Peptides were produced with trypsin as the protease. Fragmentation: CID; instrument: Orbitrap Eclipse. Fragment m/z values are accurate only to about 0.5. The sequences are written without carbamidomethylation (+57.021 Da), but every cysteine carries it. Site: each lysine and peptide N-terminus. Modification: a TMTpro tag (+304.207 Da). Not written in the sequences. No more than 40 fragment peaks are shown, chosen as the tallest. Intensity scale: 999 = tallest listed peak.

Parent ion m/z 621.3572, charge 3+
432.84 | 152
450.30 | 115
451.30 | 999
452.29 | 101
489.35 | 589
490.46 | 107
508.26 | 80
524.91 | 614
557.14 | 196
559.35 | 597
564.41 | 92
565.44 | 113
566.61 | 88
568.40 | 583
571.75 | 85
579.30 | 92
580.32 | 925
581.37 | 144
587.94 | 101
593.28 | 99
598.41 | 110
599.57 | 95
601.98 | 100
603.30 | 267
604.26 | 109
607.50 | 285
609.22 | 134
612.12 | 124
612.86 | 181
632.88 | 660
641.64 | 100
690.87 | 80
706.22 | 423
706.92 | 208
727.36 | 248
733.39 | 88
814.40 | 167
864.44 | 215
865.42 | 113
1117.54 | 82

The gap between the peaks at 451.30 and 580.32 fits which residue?
Delta = 129.02; match: glutamate (E) (residue mass 129.04).

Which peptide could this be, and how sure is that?
ESVLMLASFEK - 99%

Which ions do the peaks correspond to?
b5(2+) = 432.84, y1 = 451.30, y1+i = 452.29, b6(2+) = 489.35, b7(2+) = 524.91, b8-H2O(2+) = 559.35, y7(2+) = 565.44, b8(2+) = 568.40, y2 = 580.32, y2+i = 581.37, y8-H2O(2+) = 612.86, b9-H2O(2+) = 632.88, b10(2+) = 706.22, y3 = 727.36, b4 = 733.39, y4 = 814.40, b5 = 864.44, b5+i = 865.42, b8-H2O = 1117.54

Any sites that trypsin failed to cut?
It has none.